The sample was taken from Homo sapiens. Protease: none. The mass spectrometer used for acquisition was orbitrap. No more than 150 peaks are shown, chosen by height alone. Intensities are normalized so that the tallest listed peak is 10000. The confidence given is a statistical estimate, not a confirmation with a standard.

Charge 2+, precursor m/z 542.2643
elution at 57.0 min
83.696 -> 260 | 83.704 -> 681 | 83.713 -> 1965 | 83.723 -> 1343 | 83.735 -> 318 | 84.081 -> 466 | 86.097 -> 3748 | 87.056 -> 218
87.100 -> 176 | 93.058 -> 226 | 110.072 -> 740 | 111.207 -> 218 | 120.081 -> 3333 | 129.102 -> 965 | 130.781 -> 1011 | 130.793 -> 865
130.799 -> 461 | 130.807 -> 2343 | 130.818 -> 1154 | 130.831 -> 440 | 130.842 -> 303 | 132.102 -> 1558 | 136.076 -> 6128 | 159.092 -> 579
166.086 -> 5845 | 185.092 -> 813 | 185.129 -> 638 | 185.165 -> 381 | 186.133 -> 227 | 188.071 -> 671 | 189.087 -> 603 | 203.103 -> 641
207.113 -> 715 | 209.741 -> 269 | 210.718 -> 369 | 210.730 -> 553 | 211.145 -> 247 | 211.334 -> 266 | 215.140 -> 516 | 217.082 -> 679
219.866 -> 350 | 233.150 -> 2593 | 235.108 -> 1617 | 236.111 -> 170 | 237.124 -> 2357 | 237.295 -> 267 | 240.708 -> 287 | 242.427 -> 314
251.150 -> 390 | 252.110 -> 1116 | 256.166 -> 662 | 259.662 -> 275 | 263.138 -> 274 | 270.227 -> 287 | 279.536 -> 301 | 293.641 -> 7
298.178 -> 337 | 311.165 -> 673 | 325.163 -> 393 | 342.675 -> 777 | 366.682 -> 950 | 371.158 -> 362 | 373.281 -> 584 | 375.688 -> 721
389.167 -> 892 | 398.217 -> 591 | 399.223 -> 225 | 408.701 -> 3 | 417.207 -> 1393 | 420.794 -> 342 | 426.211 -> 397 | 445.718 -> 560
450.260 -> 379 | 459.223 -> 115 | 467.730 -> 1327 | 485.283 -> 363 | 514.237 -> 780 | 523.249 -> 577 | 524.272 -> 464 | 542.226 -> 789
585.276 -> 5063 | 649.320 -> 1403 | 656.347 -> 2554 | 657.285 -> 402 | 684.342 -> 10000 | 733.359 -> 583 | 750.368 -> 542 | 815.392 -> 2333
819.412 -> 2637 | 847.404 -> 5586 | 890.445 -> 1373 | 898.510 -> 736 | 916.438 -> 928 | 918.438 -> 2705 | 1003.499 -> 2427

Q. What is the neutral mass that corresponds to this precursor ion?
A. In daltons, 1082.514, from (m/z − 1.00728) × 2.

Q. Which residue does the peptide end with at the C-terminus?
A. That is phenylalanine (F).

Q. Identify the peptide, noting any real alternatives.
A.
1) RENNAVYAF [0.99]

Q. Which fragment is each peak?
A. 166.086 (y(1)) | 237.124 (y(2)) | 514.237 (b(4)) | 585.276 (b(5)) | 684.342 (b(6)) | 342.675 (b(6)²⁺) | 847.404 (b(7)) | 918.438 (b(8)) | 656.347 (a(6)) | 819.412 (a(7)) | 890.445 (a(8)) | 207.113 (int(YA-CO)) | 235.108 (int(YA)) | 263.138 (int(VY)) | 87.056 (imm N) | 120.081 (imm F) | 136.076 (imm Y) | 236.111 (int(YA)+i)

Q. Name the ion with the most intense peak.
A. m/z 684.342: b(6), the first 6 residues (RENNAV), charge 1+.

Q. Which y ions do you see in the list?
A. y1 and y2.

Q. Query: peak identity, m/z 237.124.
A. It is y(2) at m/z 237.124: the last 2 residues (AF), charge 1+.

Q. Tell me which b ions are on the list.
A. b4, b5, b6, b7 and b8.